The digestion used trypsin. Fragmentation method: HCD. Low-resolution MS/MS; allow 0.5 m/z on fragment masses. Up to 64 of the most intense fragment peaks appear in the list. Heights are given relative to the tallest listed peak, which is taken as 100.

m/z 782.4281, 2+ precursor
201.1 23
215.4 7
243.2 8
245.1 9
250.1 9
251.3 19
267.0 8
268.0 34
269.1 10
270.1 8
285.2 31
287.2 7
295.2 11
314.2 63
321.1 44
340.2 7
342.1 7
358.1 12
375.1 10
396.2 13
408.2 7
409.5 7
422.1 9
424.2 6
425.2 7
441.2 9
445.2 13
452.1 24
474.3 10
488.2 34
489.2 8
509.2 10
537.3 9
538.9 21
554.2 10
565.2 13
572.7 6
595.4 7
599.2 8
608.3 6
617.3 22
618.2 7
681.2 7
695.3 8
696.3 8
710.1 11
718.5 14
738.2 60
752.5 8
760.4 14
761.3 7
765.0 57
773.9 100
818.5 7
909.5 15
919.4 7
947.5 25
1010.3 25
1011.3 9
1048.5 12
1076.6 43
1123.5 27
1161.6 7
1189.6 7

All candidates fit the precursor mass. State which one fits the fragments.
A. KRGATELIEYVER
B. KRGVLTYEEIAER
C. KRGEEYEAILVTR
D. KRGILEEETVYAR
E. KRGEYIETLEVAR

Pick B, KRGVLTYEEIAER.

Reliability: 0.99
Interpreted peaks: 285.2 is b2+; 287.2 is y2-NH3+; 314.2 is a3+; 342.1 is b3+; 358.1 is y3-NH3+; 375.1 is y3+; 424.2 is b4-NH3+; 441.2 is b4+; 474.3 is b8++; 488.2 is y4+; 489.2 is y4+ 13C; 537.3 is b5-NH3+; 538.9 is b9++; 554.2 is b5+; 595.4 is b10++; 599.2 is y5-H2O+; 617.3 is y5+; 618.2 is y5+ 13C; 695.3 is b12++; 718.5 is y12++; 773.9 is prec-H2O++; 818.5 is b7+; 909.5 is y7+; 919.4 is a8+; 947.5 is b8+; 1076.6 is b9+; 1123.5 is y9+; 1161.6 is a10+; 1189.6 is b10+